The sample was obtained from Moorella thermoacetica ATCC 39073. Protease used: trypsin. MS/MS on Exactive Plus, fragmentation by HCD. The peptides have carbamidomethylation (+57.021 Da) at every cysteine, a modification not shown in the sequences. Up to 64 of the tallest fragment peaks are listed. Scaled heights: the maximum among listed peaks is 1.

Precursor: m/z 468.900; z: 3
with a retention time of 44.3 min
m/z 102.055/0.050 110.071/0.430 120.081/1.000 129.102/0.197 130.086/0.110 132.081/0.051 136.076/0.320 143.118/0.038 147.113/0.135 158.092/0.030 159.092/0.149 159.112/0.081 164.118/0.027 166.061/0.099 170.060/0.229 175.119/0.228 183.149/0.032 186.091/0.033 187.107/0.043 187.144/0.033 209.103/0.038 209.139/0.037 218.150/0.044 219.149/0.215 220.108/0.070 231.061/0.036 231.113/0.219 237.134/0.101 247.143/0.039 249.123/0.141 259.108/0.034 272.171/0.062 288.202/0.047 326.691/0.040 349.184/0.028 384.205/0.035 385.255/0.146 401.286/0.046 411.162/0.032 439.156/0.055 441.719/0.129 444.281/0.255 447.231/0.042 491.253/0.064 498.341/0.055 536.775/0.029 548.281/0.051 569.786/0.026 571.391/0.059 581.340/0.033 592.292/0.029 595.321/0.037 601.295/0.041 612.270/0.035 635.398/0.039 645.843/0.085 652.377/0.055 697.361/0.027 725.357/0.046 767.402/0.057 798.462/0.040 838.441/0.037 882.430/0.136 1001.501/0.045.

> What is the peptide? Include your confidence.
1) EFFVDDAHPSIK (99%)

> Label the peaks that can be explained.
147.113 is y1; 444.281 is y4; 581.340 is y5; 652.377 is y6; 326.691 is y6^2; 767.402 is y7; 384.205 is y7^2; 882.430 is y8; 441.719 is y8^2; 491.253 is y9^2; 129.102 is y1-H2O; 130.086 is y1-NH3; 259.108 is b2-H2O; 102.055 is a1; 249.123 is a2; 209.103 is internal AH; 219.149 is internal FV-CO; 231.061 is internal DD; 247.143 is internal FV; 439.156 is internal DDAH; 110.071 is Imm-H; 120.081 is Imm-F

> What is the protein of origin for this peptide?
Lipolytic enzyme, G-D-S-L (Moth_1716, Q2RHS1), residues 165 to 176; it is shared, with other genes numbering 2.